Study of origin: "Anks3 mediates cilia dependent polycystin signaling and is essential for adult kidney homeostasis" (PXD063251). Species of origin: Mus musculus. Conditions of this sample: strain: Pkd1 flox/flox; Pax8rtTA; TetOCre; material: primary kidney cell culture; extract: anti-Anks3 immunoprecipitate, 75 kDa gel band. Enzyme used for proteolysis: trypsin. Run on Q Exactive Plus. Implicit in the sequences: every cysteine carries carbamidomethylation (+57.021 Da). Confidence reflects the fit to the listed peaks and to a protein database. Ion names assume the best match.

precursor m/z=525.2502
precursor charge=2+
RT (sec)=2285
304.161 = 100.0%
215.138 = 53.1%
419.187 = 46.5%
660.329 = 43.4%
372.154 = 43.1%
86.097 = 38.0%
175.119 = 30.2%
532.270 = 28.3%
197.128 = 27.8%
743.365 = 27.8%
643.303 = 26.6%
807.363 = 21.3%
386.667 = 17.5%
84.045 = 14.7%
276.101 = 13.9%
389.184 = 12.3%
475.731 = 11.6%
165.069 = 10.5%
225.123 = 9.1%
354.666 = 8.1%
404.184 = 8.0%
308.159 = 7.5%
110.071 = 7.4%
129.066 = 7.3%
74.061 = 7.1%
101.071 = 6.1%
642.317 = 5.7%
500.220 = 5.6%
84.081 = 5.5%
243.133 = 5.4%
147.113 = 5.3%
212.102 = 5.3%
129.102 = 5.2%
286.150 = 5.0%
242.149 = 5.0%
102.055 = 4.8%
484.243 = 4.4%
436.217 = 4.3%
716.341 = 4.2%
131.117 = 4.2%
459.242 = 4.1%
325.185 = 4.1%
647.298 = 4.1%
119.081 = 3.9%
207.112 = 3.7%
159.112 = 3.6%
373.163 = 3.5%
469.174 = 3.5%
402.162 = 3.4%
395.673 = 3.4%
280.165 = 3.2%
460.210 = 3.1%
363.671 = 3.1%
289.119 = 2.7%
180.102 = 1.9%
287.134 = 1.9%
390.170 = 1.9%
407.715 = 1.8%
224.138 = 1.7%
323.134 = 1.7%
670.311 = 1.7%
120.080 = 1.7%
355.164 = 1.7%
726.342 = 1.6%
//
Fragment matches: 304.161 y2 | 215.138 a2 | 419.187 y3 | 660.329 y5 | 372.154 b3-18 | 86.097 immonium L/I | 175.119 y1 | 532.270 y4 | 743.365 y6-64 | 643.303 y5-17 | 807.363 y6 | 84.045 immonium E-18 | 276.101 int. M[Oxidation]Q | 389.184 int. IM[Oxidation]Q | 225.123 b2-18 | 404.184 y6^2+ | 101.071 immonium Q | 642.317 y5-18 | 500.220 b4-18 | 243.133 b2 | 286.150 y2-18 | 242.149 int. QI | 102.055 a1 | 402.162 y3-17 | 395.673 y6-17^2+ | 287.134 y2-17 | 390.170 b3
Possible sequences:
- EIM[Oxidation]QIDER	very strong
Formula: C42H72N12O17S | Monoisotopic mass: 1048.4859 Da | Precursor mass error: -0.1 ppm | From protein: Pre-mRNA-splicing factor SLU7 (Slu7, Q8BHJ9) | Protein positions: 540-547